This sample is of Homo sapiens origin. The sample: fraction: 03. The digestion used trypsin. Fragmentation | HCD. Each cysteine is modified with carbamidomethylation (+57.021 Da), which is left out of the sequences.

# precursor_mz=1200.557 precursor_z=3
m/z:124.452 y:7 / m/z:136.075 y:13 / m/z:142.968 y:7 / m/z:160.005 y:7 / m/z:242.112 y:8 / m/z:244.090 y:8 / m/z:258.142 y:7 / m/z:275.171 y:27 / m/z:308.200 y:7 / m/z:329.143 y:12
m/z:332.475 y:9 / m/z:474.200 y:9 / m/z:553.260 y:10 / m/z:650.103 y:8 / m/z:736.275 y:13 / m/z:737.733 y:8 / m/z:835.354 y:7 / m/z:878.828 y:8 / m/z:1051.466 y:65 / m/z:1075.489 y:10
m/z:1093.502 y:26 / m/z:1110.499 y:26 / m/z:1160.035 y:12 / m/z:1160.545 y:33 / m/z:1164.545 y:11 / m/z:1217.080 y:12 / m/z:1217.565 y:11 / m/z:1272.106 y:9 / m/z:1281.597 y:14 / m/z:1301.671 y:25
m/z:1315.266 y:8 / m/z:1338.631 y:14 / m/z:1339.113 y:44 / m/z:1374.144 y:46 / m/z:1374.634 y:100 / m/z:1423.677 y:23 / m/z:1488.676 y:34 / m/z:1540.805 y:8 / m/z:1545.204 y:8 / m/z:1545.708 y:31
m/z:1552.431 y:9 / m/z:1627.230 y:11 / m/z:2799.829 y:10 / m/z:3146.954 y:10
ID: GTTSYNEVADELVAEFSAADN(+0.98)HILPNESAYDQK (80%); or GTTSYNEVADELVAEFSAADNHILPNESAYDQK isolated at M+1 (5%)
Fragment annotation for the first candidate:
immonium Y 136.075
b3-H2O 242.112
internal-NE 244.090
y2-NH3 258.142
y2 275.171
b4-H2O 329.143
y4 553.260
b7-NH3 736.275
b8-NH3 835.354
y9 1051.466
y19^2+ 1075.489
y21^2+ 1160.545
y10 1164.545
y22^2+ 1217.080
y23^2+ 1281.597
y24^2+ 1339.113
y25^2+ 1374.634
b28^2+ 1488.676
y28^2+ 1545.708
y29^2+ 1627.230